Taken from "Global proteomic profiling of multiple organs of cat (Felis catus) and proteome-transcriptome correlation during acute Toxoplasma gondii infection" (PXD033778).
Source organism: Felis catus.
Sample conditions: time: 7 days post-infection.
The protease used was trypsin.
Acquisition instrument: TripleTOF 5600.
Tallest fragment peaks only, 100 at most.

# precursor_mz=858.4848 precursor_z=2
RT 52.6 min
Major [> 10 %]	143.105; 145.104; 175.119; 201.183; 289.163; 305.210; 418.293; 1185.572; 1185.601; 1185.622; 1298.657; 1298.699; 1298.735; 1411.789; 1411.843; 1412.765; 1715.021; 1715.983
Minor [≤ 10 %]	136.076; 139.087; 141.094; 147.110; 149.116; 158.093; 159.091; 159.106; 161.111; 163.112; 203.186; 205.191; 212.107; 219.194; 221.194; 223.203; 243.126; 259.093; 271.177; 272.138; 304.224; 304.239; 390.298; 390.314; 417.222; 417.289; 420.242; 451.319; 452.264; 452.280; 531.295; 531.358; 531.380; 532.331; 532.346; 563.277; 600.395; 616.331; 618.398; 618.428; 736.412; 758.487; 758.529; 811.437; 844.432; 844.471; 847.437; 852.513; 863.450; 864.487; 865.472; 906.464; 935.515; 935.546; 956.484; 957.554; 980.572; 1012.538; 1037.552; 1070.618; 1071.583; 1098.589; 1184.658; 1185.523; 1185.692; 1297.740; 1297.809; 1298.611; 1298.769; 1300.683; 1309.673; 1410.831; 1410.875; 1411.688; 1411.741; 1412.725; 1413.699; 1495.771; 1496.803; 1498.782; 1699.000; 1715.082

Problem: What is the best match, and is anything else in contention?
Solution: (+304.21)-IISYAQGFMLLR
Assignment confidence: confident, 99%
Alternatives: nothing close

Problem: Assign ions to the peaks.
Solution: y1 = 175.119 | y4 = 532.331 | y6 = 736.412 | y7 = 864.487 | y8 = 935.515 | y9 = 1098.589 | y10 = 1185.601 | y11 = 1298.699 | b1 = 418.293 | b2 = 531.380 | b5 = 852.513 | b6 = 980.572 | b8 = 1184.658 | y1-NH3 = 158.093 | y2-NH3 = 271.177 | y7-NH3 = 847.437 | b3-H2O = 600.395 | b9-NH3 = 1298.657 | b10-NH3 = 1411.741 | a1 = 390.298 | p = 1715.983 | imm Y = 136.076 | cleaved tag = 305.210

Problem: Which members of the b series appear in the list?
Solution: b1, b2, b5, b6 and b8.

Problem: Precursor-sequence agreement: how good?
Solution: Theoretical m/z 858.4946; mass error -11.4 ppm.

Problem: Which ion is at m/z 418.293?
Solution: At m/z 418.293 the ion is b1, which denotes the first residue (I), charge 1+.

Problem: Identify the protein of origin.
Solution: 6-phosphogluconate dehydrogenase, decarboxylating (PGD, A0ABI8A0Y7), residues 332 to 343.